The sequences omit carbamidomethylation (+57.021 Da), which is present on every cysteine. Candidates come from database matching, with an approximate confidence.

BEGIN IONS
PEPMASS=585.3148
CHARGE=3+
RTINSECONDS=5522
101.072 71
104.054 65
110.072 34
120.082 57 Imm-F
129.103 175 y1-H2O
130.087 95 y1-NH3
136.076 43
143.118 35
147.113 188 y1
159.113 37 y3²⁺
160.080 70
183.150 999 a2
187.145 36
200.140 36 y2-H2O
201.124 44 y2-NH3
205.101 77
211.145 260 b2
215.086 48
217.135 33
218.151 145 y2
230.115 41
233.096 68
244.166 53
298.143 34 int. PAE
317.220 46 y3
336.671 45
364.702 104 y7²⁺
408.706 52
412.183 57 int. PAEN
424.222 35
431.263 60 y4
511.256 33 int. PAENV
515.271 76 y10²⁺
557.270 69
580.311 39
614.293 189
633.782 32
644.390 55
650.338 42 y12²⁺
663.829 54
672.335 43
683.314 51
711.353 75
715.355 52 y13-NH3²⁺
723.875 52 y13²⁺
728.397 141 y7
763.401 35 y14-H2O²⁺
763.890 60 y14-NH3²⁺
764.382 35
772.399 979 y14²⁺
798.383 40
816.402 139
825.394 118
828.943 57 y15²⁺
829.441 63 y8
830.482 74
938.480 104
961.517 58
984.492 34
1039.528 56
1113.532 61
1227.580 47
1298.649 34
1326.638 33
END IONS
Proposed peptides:
  PLPFNREATPAENVAK [secure]
Formula: C78H124N22O24
Mass error: +3.8 ppm
Source protein: FAST kinase domain-containing protein 5, mitochondrial (FASTKD5, Q7L8L6)
Position in protein: 600-615

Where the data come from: Taxonomy: Homo sapiens. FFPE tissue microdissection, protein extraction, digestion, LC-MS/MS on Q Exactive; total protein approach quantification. Conditions of this sample: material: colorectal tissue, microdissected cells (FFPE); clinical group: cancer. Protease: trypsin. Fragmented by HCD.